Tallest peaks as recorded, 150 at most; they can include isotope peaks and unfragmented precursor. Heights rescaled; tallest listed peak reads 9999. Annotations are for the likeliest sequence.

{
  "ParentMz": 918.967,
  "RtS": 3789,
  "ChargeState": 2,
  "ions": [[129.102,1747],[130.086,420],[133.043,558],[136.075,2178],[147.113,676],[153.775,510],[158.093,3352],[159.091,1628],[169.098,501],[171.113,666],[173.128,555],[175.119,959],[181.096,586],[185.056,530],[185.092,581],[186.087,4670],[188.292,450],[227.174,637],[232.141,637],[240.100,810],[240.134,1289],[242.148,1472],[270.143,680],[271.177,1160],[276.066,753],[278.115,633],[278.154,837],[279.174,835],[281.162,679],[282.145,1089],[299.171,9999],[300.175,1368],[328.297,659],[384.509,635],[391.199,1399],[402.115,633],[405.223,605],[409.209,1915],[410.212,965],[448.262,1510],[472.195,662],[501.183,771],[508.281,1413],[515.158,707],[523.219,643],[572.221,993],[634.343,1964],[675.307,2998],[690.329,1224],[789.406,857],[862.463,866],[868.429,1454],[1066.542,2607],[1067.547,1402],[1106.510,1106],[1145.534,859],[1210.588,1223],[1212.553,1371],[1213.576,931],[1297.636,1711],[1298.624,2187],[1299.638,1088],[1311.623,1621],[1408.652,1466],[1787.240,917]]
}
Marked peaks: 147.11 = y1 | 278.15 = y2 | 448.26 = y4 | 634.34 = y5 | 868.43 = y7 | 1066.54 = y9 | 1210.59 = y11 | 1297.64 = y12 | 186.09 = b2 | 299.17 = b3 | 129.10 = y1-H2O | 130.09 = y1-NH3 | 1408.65 = y13-NH3 | 281.16 = b3-H2O | 282.15 = b3-NH3 | 158.09 = a2 | 271.18 = a3 | 171.11 = internal AV | 185.09 = internal SP | 227.17 = internal IL | 242.15 = internal LQ | 270.14 = internal PTA | 690.33 = internal PTAYWA | 136.08 = imm(Y) | 159.09 = imm(W) | 300.18 = b3 isotope | 1067.55 = y9 isotope
Top candidate: NAILQSGSPTAYWAVMK
Match probability: 99%
Other candidates: none
Modified residues: none
Theoretical neutral mass: 1835.9240 Da
Matched intensity: 57%
Backbone bonds with an ion: 10 of 16
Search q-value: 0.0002
Organism: Elysia crispata
Precursor neutral mass: 1835.919 Da
Order taken from the database: N1-A2, L4-Q5, G7-S8, P9-T10, A11-Y12, A14-V15

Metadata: Taxonomy: Elysia crispata. The sample: material: mucus; time: adult. Proteolysis was carried out with trypsin. Spectra were recorded on Q Exactive using HCD fragmentation.